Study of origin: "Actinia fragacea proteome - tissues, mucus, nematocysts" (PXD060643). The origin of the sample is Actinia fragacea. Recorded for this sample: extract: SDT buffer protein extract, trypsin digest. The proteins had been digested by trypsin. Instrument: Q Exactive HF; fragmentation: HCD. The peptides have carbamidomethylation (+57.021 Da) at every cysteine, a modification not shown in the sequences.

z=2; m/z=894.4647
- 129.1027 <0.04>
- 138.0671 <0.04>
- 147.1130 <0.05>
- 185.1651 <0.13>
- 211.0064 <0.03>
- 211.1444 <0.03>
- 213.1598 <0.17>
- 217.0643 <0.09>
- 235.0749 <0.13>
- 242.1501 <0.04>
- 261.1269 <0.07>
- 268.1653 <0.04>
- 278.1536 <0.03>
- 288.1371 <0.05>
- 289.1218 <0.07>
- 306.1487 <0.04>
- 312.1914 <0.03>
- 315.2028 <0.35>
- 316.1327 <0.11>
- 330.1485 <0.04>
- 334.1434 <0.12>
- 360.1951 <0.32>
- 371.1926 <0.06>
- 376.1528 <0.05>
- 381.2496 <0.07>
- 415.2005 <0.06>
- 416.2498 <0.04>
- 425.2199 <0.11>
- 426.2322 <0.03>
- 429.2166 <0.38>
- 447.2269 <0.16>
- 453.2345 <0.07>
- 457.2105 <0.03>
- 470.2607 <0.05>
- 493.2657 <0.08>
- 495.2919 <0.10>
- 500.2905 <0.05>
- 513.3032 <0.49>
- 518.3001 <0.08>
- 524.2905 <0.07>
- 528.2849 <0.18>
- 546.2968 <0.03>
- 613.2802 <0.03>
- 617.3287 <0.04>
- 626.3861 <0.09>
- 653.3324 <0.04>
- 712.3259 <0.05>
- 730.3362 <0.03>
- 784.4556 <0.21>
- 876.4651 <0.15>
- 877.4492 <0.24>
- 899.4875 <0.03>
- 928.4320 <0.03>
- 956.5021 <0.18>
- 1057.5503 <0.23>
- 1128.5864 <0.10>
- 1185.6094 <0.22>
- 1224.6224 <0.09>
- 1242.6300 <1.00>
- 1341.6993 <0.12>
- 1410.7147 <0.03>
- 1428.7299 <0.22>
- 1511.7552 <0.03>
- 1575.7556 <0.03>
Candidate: VIM(+15.99)SVGGATGDGTLPTPAK 99%
Elemental formula: C76H130N20O27S; Theoretical neutral mass: 1786.9135 Da; Bonds covered: 15 of 18; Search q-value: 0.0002; Protein match: chitinase (LOC116307000, A0A6P8J0J2); Location: 120-138
Fragment annotation:
- 129.1027 <0.04> "y1-H2O"
- 138.0671 <0.04> "?"
- 147.1130 <0.05> "y1"
- 185.1651 <0.13> "a2"
- 211.0064 <0.03> "?"
- 211.1444 <0.03> "int(LP)"
- 213.1598 <0.17> "b2"
- 217.0643 <0.09> "int(M(+15.99)S-H2O)"
- 235.0749 <0.13> "int(M(+15.99)S)"
- 242.1501 <0.04> "?"
- 261.1269 <0.07> "int(IM(+15.99))"
- 268.1653 <0.04> "?"
- 278.1536 <0.03> "?"
- 288.1371 <0.05> "?"
- 289.1218 <0.07> "?"
- 306.1487 <0.04> "?"
- 312.1914 <0.03> "int(TLP)"
- 315.2028 <0.35> "y3"
- 316.1327 <0.11> "int(M(+15.99)SV-H2O)"
- 330.1485 <0.04> "?"
- 334.1434 <0.12> "int(M(+15.99)SV)"
- 360.1951 <0.32> "b3"
- 371.1926 <0.06> "?"
- 376.1528 <0.05> "?"
- 381.2496 <0.07> "?"
- 415.2005 <0.06> "?"
- 416.2498 <0.04> "y4"
- 425.2199 <0.11> "?"
- 426.2322 <0.03> "?"
- 429.2166 <0.38> "b4-H2O"
- 447.2269 <0.16> "b4"
- 453.2345 <0.07> "?"
- 457.2105 <0.03> "?"
- 470.2607 <0.05> "?"
- 493.2657 <0.08> "?"
- 495.2919 <0.10> "y5-H2O"
- 500.2905 <0.05> "?"
- 513.3032 <0.49> "y5"
- 518.3001 <0.08> "a5"
- 524.2905 <0.07> "?"
- 528.2849 <0.18> "b5-H2O"
- 546.2968 <0.03> "b5"
- 613.2802 <0.03> "?"
- 617.3287 <0.04> "?"
- 626.3861 <0.09> "y6"
- 653.3324 <0.04> "?"
- 712.3259 <0.05> "?"
- 730.3362 <0.03> "?"
- 784.4556 <0.21> "y8"
- 876.4651 <0.15> "?"
- 877.4492 <0.24> "?"
- 899.4875 <0.03> "y9"
- 928.4320 <0.03> "?"
- 956.5021 <0.18> "y10"
- 1057.5503 <0.23> "y11"
- 1128.5864 <0.10> "y12"
- 1185.6094 <0.22> "y13"
- 1224.6224 <0.09> "y14-H2O"
- 1242.6300 <1.00> "y14"
- 1341.6993 <0.12> "y15"
- 1410.7147 <0.03> "y16-H2O"
- 1428.7299 <0.22> "y16"
- 1511.7552 <0.03> "?"
- 1575.7556 <0.03> "y17"